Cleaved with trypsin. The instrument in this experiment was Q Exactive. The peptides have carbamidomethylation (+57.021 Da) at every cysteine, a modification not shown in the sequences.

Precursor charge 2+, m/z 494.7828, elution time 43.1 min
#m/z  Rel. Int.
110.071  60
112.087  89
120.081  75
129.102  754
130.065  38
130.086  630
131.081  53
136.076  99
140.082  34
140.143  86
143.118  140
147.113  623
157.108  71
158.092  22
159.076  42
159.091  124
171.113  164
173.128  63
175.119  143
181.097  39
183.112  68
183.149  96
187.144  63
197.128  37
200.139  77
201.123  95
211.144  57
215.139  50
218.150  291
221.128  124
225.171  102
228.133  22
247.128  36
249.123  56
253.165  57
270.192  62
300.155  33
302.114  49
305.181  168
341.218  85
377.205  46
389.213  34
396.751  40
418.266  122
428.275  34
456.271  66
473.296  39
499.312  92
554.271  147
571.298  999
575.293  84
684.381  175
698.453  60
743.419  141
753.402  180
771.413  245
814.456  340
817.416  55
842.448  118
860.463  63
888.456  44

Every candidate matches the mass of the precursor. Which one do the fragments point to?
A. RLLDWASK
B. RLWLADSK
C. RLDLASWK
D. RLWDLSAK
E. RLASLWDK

The answer is D, RLWDLSAK.

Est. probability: 99%
Explained peaks: 112.087 is imm. R-NH3 | 129.102 is y1-H2O | 130.086 is y1-NH3 | 131.081 is internal SA-CO | 147.113 is y1 | 159.076 is internal SA | 159.091 is imm. W | 200.139 is y2-H2O | 201.123 is y2-NH3 | 218.150 is y2 | 253.165 is b2-NH3 | 270.192 is b2 | 302.114 is internal WD | 305.181 is y3 | 377.205 is b6-H2O++ | 418.266 is y4 | 428.275 is a3 | 456.271 is b3 | 554.271 is b4-NH3 | 571.298 is b4 | 684.381 is b5 | 743.419 is a6 | 753.402 is b6-H2O | 771.413 is b6 | 814.456 is a7 | 842.448 is b7